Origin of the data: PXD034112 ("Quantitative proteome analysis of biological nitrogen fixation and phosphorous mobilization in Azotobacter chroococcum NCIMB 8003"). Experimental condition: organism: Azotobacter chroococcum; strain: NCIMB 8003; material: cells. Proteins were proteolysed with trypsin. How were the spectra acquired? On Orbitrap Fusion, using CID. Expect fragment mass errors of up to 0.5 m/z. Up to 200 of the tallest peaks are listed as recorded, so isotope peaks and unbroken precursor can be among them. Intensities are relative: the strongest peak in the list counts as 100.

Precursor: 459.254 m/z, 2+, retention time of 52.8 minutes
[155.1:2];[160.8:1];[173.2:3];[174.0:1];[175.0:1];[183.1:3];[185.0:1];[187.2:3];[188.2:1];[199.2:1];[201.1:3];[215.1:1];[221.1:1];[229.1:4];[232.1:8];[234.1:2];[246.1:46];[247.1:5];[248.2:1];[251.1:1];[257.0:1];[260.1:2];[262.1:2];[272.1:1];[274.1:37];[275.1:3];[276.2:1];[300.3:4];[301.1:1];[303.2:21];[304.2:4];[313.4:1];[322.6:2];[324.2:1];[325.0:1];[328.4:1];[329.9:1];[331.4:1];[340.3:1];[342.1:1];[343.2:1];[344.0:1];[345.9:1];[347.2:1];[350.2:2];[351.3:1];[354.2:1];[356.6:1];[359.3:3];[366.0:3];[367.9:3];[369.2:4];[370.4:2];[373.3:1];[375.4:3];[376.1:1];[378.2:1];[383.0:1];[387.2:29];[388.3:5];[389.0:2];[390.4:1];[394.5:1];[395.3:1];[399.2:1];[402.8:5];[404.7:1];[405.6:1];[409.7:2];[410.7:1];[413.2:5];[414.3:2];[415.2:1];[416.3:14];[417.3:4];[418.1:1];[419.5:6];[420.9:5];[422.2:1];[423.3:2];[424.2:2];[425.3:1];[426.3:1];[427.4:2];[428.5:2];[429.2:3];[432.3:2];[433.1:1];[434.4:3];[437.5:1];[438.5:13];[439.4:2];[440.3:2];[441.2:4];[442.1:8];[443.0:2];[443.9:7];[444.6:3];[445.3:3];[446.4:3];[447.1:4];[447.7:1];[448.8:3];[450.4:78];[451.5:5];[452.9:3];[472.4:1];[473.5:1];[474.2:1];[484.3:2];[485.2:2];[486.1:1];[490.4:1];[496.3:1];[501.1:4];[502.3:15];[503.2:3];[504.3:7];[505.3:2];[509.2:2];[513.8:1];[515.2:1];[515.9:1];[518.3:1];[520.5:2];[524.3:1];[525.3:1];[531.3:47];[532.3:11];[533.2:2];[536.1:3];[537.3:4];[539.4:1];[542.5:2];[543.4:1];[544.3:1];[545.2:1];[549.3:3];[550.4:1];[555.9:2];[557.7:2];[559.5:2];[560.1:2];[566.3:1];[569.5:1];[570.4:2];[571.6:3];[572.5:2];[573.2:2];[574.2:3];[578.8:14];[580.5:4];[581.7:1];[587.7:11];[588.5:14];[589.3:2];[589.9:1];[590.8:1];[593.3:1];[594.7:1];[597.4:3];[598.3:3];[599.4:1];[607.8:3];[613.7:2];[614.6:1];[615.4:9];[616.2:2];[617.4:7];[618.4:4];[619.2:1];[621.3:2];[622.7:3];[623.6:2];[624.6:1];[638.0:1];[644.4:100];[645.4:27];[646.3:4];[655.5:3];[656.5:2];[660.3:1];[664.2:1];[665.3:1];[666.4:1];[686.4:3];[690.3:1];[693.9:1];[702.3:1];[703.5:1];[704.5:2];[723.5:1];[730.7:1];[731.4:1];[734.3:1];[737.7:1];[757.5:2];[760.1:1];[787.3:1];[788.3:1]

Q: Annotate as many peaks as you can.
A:
  232.1 y2
  303.2 y3
  416.3 y4
  531.3 y5
  644.4 y6
  274.1 b2
  387.2 b3
  502.3 b4
  615.4 b5
  686.4 b6
  369.2 b3-H2O
  484.3 b4-H2O
  246.1 a2
  359.3 a3
  450.4 prec-H2O++
  388.3 b3 M+1
  417.3 y4 M+1
  503.2 b4 M+1
  532.3 y5 M+1
  645.4 y6 M+1

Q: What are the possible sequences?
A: C[Carbamidomethyl]LLDIAGR (99%)

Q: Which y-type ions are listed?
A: y2, y3, y4, y5 and y6.